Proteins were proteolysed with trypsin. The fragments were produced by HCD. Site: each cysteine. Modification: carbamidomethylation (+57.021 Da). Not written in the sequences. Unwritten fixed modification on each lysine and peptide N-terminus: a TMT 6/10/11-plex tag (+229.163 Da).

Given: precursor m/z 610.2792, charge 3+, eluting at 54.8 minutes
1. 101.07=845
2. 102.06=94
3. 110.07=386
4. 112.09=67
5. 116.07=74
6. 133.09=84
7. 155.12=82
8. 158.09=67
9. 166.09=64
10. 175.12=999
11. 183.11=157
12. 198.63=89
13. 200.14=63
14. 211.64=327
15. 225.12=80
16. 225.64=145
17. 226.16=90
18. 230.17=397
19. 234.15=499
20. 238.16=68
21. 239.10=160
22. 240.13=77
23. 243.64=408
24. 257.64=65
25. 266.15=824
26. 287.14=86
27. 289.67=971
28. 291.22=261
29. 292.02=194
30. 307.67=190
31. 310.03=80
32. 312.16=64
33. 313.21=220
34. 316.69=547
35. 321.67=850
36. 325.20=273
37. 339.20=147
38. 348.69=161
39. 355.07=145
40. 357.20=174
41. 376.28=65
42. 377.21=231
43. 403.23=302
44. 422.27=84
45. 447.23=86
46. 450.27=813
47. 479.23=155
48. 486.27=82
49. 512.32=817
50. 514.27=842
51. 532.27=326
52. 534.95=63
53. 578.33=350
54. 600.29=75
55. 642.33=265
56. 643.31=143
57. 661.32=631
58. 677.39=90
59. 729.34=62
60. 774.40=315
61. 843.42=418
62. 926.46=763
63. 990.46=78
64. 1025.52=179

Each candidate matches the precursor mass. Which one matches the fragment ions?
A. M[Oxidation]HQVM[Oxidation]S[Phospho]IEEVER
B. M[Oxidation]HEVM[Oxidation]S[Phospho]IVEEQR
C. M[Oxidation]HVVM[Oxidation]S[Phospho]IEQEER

Candidate A: M[Oxidation]HQVM[Oxidation]S[Phospho]IEEVER. Count of matched b and y ions: 10 for A, 5 for B and 4 for C.

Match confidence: 0.99
Interpreted peaks:
| m/z | ion |
|---|---|
| 175.12 | y1 +R |
| 403.23 | y3 +VE |
| 532.27 | y4 +E |
| 661.32 | y5 +E |
| 774.40 | y6 +I |
| 377.21 | b1 +M[Oxidation] |
| 514.27 | b2 +H |
| 257.64 | b2++ |
| 642.33 | b3 +Q |
| 321.67 | b3++ |
| 158.09 | y1-NH3 |
| 287.14 | y2-NH3 |
| 643.31 | y5-H2O |
| 843.42 | y7-H3PO4 |
| 990.46 | y8-H3PO4 |
| 450.27 | b2-CH4SO |
| 578.33 | b3-CH4SO |
| 677.39 | b4-CH4SO |
| 479.23 | b6-H3PO4++ |
| 600.29 | b8-H3PO4++ |
| 486.27 | a2 |
| 101.07 | immonium Q |
| 102.06 | immonium E |
| 110.07 | immonium H |
| 112.09 | immonium R-NH3 |
| 230.17 | cleaved tag |